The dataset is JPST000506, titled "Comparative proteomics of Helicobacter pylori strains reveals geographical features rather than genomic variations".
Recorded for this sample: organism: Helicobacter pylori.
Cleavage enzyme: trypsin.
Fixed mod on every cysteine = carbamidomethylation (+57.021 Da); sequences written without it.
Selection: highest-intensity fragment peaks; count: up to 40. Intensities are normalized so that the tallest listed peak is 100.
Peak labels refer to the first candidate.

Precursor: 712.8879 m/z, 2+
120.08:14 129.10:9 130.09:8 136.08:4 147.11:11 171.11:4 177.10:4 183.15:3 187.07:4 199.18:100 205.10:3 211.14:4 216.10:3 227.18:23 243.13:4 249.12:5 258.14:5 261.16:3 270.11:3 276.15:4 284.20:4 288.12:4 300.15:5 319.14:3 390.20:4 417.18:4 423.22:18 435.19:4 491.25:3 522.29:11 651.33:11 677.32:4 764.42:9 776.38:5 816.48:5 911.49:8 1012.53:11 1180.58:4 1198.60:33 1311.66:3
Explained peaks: 199.18 is a2, 1198.60 is y10, 227.18 is b2, 423.22 is y3, 120.08 is immonium F, 522.29 is y4, 1012.53 is y8, 147.11 is y1, 651.33 is y5, 129.10 is y1-H2O, 764.42 is y6, 130.09 is y1-NH3, 911.49 is y7, 249.12 is int. TF, 300.15 is int. IGE, 258.14 is y2-H2O, 284.20 is b3, 276.15 is y2, 288.12 is int. GET, 243.13 is int. IE, 390.20 is int. FIE, 187.07 is int. GE, 171.11 is int. IG, 1180.58 is y10-H2O, 435.19 is int. GETF, 491.25 is int. ETFI, 270.11 is int. GET-H2O, 261.16 is int. FI
Top candidate: IIGETFIEVFEK
ID confidence: 99%
Other possibilities: n/a
Calculated mass: 1423.7599 Da
Mass error: +1.0 ppm
Bonds covered: 10 of 11
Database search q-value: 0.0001